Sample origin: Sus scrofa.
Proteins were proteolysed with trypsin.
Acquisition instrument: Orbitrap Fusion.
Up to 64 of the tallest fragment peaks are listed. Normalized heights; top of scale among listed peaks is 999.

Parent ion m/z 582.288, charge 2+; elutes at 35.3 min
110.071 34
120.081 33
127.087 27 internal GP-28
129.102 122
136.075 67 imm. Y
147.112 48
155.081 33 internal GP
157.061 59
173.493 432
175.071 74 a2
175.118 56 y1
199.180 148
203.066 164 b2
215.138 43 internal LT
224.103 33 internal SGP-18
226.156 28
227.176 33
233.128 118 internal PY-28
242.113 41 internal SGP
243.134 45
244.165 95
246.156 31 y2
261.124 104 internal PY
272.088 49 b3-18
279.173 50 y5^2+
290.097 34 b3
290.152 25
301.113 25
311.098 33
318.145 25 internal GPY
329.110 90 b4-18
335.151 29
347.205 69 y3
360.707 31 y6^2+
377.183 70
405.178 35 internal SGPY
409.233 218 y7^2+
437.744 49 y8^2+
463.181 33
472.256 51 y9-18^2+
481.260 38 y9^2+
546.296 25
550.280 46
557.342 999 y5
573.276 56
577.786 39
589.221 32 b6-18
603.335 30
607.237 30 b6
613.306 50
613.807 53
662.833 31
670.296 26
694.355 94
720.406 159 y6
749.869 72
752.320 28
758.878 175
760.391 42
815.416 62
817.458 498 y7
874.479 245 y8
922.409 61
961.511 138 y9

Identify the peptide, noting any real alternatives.
- SDSGPYPLTAR, probability 99%

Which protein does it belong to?
Titin (A0A480SN35), residues 15906 to 15916; the same sequence is also encoded elsewhere (other genes: 19).

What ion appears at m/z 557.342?
Ion: y5. m/z: 557.342. Corresponds to the last 5 residues (PLTAR), charge 1+.